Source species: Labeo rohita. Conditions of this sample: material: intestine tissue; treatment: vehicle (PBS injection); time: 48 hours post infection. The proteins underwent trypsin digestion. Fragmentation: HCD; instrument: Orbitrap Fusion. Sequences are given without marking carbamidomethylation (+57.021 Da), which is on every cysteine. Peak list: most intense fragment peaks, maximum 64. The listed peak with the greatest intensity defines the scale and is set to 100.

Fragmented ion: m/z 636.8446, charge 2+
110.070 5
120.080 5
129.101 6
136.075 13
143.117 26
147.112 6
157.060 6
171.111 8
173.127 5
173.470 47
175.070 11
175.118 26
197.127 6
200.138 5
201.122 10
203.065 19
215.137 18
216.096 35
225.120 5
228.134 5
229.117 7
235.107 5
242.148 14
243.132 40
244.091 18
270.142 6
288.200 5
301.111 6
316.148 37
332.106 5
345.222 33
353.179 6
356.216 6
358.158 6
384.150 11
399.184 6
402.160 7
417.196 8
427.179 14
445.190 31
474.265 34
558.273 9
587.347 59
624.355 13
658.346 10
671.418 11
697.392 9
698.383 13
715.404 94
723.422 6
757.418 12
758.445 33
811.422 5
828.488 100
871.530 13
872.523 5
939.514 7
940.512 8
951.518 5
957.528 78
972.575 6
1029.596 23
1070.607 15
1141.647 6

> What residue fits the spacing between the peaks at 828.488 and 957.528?
They sit 129.040 apart, and that matches glutamate (E) (residue mass 129.043).

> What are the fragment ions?
175.118 (y1 +R) | 288.200 (y2 +L) | 345.222 (y3 +G) | 474.265 (y4 +E) | 587.347 (y5 +I) | 715.404 (y6 +Q) | 828.488 (y7 +L) | 957.528 (y8 +E) | 1070.607 (y9 +L) | 203.065 (b2 +SD) | 316.148 (b3 +L) | 445.190 (b4 +E) | 558.273 (b5 +L) | 697.392 (y6-18) | 698.383 (y6-17) | 939.514 (y8-18) | 427.179 (b4-18) | 175.070 (a2) | 417.196 (a4) | 143.117 (internal GL-28) | 171.111 (internal GL) | 201.122 (internal DL-28) | 215.137 (internal LE-28) | 225.120 (internal LE-18) | 229.117 (internal DL) | 242.148 (internal LQ) | 243.132 (internal LE) | 356.216 (internal LEL) | 358.158 (internal DLE) | 940.512 (y8-18 iso1)

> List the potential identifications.
SDLELQIEGLR (0.99)